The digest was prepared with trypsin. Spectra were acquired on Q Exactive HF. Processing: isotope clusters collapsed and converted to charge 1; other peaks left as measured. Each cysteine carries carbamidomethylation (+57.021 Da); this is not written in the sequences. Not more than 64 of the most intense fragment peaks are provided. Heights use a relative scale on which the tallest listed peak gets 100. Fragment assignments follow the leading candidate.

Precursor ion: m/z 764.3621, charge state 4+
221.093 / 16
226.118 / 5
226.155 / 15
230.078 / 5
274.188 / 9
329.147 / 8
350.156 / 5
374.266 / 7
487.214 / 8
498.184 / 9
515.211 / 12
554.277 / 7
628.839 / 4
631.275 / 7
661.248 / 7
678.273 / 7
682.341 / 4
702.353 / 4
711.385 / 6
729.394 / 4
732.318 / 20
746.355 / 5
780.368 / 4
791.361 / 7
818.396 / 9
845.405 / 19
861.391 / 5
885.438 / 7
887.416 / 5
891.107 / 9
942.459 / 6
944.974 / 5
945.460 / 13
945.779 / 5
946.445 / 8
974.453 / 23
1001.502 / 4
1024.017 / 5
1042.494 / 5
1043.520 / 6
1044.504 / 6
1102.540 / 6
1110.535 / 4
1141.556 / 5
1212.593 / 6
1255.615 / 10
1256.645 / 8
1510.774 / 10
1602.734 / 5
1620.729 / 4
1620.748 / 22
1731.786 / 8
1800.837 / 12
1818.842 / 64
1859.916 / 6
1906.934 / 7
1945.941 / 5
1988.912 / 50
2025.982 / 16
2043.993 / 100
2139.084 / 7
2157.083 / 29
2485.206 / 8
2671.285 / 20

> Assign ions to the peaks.
* 350.156 = y3 +GHH
* 487.214 = y4 +H
* 631.275 = y6 +SG
* 732.318 = y7 +T
* 845.405 = y8 +I
* 974.453 = y9 +E
* 1102.540 = y10 +K
* 1620.748 = y14
* 861.391 = y15++ +T
* 1818.842 = y16 +P
* 2043.993 = y18 +PK
* 2157.083 = y19 +I
* 2485.206 = y22 +DNV
* 2671.285 = y24 +GE
* 891.107 = y24+++
* 945.460 = y25+++ +Y
* 221.093 = b2 +GY
* 1212.593 = b21++
* 1602.734 = y14-H2O
* 1800.837 = y16-H2O
* 2025.982 = y18-H2O
* 2139.084 = y19-H2O
* 226.155 = PK internal
* 230.078 = DN internal
* 329.147 = DNV internal

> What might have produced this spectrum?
{"GYYGEDNVIPKPTPEEYKEITSGHGHH": "99%"}

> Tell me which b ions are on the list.
b2 and b21.

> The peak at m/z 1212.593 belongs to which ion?
The m/z 1212.593 peak is b21++, meaning the first 21 residues (GYYGEDNVIPKPTPEEYKEIT), charge 2+.

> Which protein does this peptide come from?
Cytochrome bc1 complex cytochrome b subunit (petB2, A0ABY3ZA91), residues 519 to 545.

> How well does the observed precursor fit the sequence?
theoretical_mz=764.3612; error=+1.2 ppm.